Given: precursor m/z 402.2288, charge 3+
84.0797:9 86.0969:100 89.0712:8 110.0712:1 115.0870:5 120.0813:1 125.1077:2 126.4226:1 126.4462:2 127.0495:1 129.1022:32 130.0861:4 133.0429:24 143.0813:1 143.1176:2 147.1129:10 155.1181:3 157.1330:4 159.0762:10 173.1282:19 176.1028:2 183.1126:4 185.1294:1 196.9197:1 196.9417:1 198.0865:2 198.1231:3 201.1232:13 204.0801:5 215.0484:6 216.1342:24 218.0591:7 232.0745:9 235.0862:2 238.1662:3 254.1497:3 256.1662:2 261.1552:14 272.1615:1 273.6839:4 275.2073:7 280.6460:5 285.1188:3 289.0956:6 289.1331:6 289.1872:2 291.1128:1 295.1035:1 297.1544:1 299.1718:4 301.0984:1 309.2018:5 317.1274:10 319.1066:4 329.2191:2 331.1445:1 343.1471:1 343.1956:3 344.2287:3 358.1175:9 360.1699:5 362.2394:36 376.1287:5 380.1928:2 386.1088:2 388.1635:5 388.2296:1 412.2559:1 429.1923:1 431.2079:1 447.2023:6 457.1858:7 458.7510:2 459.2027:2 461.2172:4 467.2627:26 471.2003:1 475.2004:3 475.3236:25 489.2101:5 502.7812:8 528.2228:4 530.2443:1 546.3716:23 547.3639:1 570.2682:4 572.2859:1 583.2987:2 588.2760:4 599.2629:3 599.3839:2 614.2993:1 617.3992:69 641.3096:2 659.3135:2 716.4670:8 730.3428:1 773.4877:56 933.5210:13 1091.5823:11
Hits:
  LSAC[+57.0215]GVAAISKK	0.99
Modifications: carbamidomethylation on C4
Precursor mass error: +0.0 ppm
Explained intensity: 81%
Cleavages seen: 11 of 11
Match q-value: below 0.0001
Species: Sordaria macrospora
Order not fixed by the main ion series: none
Assigned peaks:
y1	147.1129
y2	275.2073
y3	362.2394
y4	475.3236
y4²⁺	238.1662
y5²⁺	273.6839
y6	617.3992
y6²⁺	309.2018
y7	716.4670
y8	773.4877
y9	933.5210
y9²⁺	467.2627
y10²⁺	502.7812
y11	1091.5823
b2	201.1232
b3	272.1615
b5	489.2101
b6	588.2760
b7	659.3135
y1-H2O	129.1022
y1-NH3	130.0861
y3-H2O	344.2287
y6-H2O	599.3839
y9-NH3²⁺	458.7510
b2-H2O	183.1126
b3-H2O	254.1497
b5-H2O	471.2003
b6-H2O	570.2682
b7-H2O	641.3096
a2	173.1282
a5	461.2172
internal-AA-CO	115.0870
internal-AA	143.0813
internal-AI-CO	157.1330
internal-SA	159.0762
internal-AI	185.1294
internal-SK-H2O	198.1231
internal-AC[+57.0215]-CO	204.0801
internal-SK	216.1342
internal-C[+57.0215]G	218.0591
internal-AC[+57.0215]	232.0745
internal-AAI	256.1662
internal-AC[+57.0215]G	289.0956
internal-GVAA	299.1718
internal-SAC[+57.0215]-H2O	301.0984
internal-C[+57.0215]GV	317.1274
internal-SAC[+57.0215]	319.1066
internal-ISK	329.2191
internal-AAIS	343.1956
internal-SAC[+57.0215]G	376.1287
internal-AC[+57.0215]GV	388.1635
immonium K-NH3	84.0797
immonium L/I	86.0969
immonium C(cam)	133.0429

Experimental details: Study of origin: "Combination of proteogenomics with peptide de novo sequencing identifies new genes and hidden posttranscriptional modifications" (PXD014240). The biological material was derived from Sordaria macrospora. Recorded for this sample: strain: R19027 (wild type); genotype: wild type; genome: PRJNA391581; material: mycelium; time: 7 days; medium: BMM liquid medium; method: trypsin digestion, pH 8. The proteins underwent trypsin digestion.